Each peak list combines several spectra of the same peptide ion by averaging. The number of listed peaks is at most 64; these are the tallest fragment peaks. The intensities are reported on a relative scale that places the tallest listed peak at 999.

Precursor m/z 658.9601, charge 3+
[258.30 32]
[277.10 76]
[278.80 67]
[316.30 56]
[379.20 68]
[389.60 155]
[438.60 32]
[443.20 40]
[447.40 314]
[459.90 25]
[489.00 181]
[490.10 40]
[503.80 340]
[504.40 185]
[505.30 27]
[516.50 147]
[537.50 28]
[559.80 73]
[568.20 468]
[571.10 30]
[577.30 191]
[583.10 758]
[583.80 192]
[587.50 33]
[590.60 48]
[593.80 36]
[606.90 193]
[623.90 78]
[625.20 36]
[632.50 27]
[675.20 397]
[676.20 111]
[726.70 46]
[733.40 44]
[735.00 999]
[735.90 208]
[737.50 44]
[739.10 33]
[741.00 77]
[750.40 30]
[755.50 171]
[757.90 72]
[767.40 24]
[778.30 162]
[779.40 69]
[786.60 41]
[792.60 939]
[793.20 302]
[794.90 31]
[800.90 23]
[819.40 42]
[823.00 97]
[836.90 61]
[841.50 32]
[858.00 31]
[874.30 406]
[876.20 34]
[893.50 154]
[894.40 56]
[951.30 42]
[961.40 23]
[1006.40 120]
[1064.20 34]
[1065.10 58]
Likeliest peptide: EVYDWFEIDFDHFGR (almost certain)
Modified residues: none
Calculated monoisotopic mass: 1973.8584 Da
Bonds covered: 9 of 14
Protein: Probable methionine--tRNA ligase, cytoplasmic (rar1, Q9UUF2)
Species: Schizosaccharomyces pombe
Order not shown by the fragments: E1-V2, W5-F6, F10-D11, F13-R15
Peak assignments:
  379.20 y3
  516.50 y4
  778.30 y6
  389.60 y6++
  893.50 y7
  447.40 y7++
  1006.40 y8
  503.80 y8++
  568.20 y9++
  735.00 y11++
  792.60 y12++
  874.30 y13++
  583.10 y13+++
  675.20 b5-H2O
  676.20 b5-H2O iso1
  779.40 y6 iso1
  894.40 y7 iso1

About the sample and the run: Organism(s): Schizosaccharomyces pombe. Tandem mass spectra were obtained by CID. Expect fragment mass errors of up to 0.5 m/z.